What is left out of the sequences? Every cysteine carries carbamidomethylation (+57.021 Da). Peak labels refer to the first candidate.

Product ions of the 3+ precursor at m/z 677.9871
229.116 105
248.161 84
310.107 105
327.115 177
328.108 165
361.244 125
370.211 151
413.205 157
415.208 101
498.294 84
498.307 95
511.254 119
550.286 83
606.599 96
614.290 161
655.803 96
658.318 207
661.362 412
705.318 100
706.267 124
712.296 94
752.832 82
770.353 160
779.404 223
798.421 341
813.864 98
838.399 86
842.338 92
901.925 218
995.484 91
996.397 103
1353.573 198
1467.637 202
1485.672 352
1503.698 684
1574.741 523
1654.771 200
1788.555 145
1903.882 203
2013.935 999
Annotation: 1503.698 y11+, 1574.741 y12+, 661.362 y5+, 1485.672 y11-H2O+, 798.421 y6+, 901.925 y14++, 658.318 b6-H2O+, 1903.882 y15+, 1353.573 b11-H2O+, 328.108 b3-NH3+, 614.290 y9++, 361.244 y3+, 511.254 b5-H2O+, 229.116 internal-DL, 498.307 y4+, 248.161 y2+
Matches:
  QTDLAFEENWHYHLTK (prob. 99%)
Matched intensity: 51% | Bonds covered: 10 of 15 | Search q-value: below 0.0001 | Precursor neutral mass: 2030.939 Da

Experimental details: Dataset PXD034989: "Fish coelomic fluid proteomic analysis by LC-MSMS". Proteins were digested with trypsin. Instrument = timsTOF Pro.